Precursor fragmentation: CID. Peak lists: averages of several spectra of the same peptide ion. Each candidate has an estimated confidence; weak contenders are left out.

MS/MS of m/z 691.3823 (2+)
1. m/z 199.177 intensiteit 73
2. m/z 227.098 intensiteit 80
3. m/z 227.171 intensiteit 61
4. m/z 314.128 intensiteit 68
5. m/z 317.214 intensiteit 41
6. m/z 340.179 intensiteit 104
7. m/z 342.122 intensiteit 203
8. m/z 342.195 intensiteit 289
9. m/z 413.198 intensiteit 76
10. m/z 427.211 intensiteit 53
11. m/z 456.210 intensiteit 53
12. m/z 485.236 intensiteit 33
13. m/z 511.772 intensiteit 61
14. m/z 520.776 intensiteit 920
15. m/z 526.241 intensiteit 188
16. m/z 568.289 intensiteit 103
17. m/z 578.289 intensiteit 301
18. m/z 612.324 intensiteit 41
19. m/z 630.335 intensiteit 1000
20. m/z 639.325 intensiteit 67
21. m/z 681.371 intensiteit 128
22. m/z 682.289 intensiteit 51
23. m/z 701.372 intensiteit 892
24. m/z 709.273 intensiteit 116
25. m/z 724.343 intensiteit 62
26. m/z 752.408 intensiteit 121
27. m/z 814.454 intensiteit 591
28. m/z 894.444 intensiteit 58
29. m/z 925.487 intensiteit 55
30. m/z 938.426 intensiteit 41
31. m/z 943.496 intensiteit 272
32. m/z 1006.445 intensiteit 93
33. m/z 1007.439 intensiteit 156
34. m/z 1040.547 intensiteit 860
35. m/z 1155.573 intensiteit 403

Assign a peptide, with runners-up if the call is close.
LLDPELAPSEVAK
Est. probability: 99%

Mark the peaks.
y6 at 630.335; y10(2+) at 520.776; y7 at 701.372; y10 at 1040.547; y8 at 814.454; y11 at 1155.573; y11(2+) at 578.289; b3 at 342.195; y9 at 943.496; internal-DPE at 342.122; b6 at 681.371; b7 at 752.408; internal-PEL at 340.179; b5 at 568.289; internal-PE at 227.098; internal-PSEV at 413.198; a2 at 199.177; internal-PSE at 314.128; y10-H2O(2+) at 511.772; b2 at 227.171; y9-H2O at 925.487; y6-H2O at 612.324; y3 at 317.214